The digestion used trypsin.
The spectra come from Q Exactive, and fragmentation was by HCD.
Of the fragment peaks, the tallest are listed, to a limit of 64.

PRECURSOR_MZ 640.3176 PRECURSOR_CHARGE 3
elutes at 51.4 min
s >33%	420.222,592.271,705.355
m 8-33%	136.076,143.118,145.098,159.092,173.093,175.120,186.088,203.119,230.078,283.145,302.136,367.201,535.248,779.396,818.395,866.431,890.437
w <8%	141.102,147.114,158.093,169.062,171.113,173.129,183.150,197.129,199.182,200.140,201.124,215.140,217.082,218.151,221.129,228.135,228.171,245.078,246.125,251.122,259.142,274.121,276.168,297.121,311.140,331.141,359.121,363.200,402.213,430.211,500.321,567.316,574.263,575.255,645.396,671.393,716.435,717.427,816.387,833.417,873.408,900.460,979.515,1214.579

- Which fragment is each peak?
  {"int GL-CO": 143.118, "y(1)-NH3": 158.093, "immonium W": 159.092, "int GL": 171.113, "y(1)": 175.120, "int GQ": 186.088, "int LN-CO": 200.140, "int DE-CO": 217.082, "int LN": 228.135, "b(2)": 228.171, "int ND": 230.078, "int DE": 245.078, "int SW-CO": 246.125, "y(2)-NH3": 259.142, "int SW": 274.121, "y(2)": 276.168, "int SWG": 331.141, "int NDE": 359.121, "y(3)": 363.200, "y(4)-H2O": 402.213, "y(4)": 420.222, "y(5)": 535.248, "y(6)-H2O": 574.263, "y(6)": 592.271, "b(6)": 671.393, "y(7)": 705.355, "y(8)-NH3": 816.387, "y(8)": 833.417, "y(9)-NH3": 873.408, "y(9)": 890.437, "b(8)": 900.460, "b(11)": 1214.579}

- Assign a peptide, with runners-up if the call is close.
  #1 VKSWGLNDEGQLGDGSTR (prob. 99%)

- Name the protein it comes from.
  Similar to chromosomal condensation regulatory protein (kuste4197, Q1Q4M6, Kuenenia stuttgartiensis), residues 433 to 450 (shared; other genes: 2).

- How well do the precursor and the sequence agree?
  The calculated m/z comes out at 640.3133, for an error of +6.7 ppm.